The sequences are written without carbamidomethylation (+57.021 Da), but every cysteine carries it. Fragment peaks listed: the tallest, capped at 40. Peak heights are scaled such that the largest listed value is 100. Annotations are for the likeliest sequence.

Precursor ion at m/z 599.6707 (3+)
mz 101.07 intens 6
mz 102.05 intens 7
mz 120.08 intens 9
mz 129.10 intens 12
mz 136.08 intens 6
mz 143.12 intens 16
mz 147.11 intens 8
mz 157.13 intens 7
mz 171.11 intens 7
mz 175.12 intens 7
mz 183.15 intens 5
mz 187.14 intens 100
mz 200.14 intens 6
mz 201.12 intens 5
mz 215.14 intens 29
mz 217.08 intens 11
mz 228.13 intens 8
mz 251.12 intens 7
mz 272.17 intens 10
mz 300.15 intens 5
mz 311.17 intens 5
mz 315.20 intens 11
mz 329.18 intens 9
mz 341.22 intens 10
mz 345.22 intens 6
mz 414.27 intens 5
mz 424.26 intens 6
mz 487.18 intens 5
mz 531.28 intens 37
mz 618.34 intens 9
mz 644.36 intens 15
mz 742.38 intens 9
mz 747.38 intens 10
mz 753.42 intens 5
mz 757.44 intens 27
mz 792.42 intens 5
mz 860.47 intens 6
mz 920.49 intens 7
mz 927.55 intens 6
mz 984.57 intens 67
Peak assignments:
y1 +R	175.12
y3 +AV	345.22
y5 +CI	618.34
y6 +E	747.38
y7 +I	860.47
a2	157.13
imm(E)	102.05
Candidates: {"ALPKDALVEIECIAVR": "90%"}
Modified residues: only the fixed ones; Monoisotopic mass: 1795.9866 Da; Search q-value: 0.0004; Order taken from the database: A1-E9, C12-I13, A14-V15
Further peaks fit a co-eluting peptide: TIGGIIIPDTAK/2 at m/z 599.85, with y1 147.11, b2 215.14, b4 329.18, y5 531.28, y6 644.36, y7 757.44, y9 927.55, y10 984.57

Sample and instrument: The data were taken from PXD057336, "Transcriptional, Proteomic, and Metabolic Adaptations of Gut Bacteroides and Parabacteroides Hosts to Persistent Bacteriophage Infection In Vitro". Cleaved with trypsin. Spectra were acquired by HCD fragmentation; the instrument was Orbitrap Exploris 480.